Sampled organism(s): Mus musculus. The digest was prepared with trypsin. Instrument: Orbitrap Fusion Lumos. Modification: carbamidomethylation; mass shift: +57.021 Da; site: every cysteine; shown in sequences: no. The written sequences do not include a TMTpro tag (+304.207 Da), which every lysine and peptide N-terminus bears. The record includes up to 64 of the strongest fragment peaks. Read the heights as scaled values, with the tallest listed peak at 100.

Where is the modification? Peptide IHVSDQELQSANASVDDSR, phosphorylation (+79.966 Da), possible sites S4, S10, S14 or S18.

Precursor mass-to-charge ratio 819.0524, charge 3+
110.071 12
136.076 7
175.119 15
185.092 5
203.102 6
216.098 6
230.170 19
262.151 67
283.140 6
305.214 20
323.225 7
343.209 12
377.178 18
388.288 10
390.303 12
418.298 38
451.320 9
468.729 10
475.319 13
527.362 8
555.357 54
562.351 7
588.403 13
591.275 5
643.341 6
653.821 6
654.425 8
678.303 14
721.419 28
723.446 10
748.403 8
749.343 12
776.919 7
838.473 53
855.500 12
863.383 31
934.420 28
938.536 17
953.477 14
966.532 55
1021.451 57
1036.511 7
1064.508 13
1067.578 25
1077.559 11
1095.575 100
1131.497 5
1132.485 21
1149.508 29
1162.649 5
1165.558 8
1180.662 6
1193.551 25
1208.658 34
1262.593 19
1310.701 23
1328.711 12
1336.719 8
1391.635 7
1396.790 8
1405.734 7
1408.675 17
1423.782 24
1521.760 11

The ion evidence from y10 at 1021.451, y11 at 1149.508 and b7 at 1193.551 matches a modified S4 and not a modification on S10. The fragment evidence, y8 at 863.383, y10 at 1021.451 and y11 at 1149.508, agrees with S4 but not with S14. The site that agrees with y2 at 262.151, y8 at 863.383 and y10 at 1021.451 is S4 and not S18. With the modification at S4, the peptide reads IHVS(ph)DQELQSANASVDDSR.

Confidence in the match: 0.99
Peak labels:
m/z 1095.575: b7-98
m/z 262.151: y2
m/z 1021.451: y10
m/z 966.532: b6-98
m/z 555.357: b2
m/z 838.473: b5-98
m/z 418.298: b1
m/z 1208.658: b8-98
m/z 863.383: y8
m/z 1149.508: y11
m/z 934.420: y9
m/z 1193.551: b7
m/z 1132.485: y11-17
m/z 305.214: tag ion
m/z 1262.593: y12
m/z 377.178: y3
m/z 175.119: y1
m/z 678.303: y6
m/z 1064.508: b6
m/z 749.343: y7
m/z 110.071: immonium H
m/z 390.303: a1
m/z 723.446: b4-98
m/z 468.729: b5(2+)
m/z 527.362: a2
m/z 654.425: b3
m/z 1336.719: b9-98
m/z 1165.558: a7
m/z 1036.511: a6
m/z 1391.635: y13
m/z 216.098: int. QS
m/z 653.821: b8(2+)
m/z 591.275: y5
m/z 1131.497: y11-18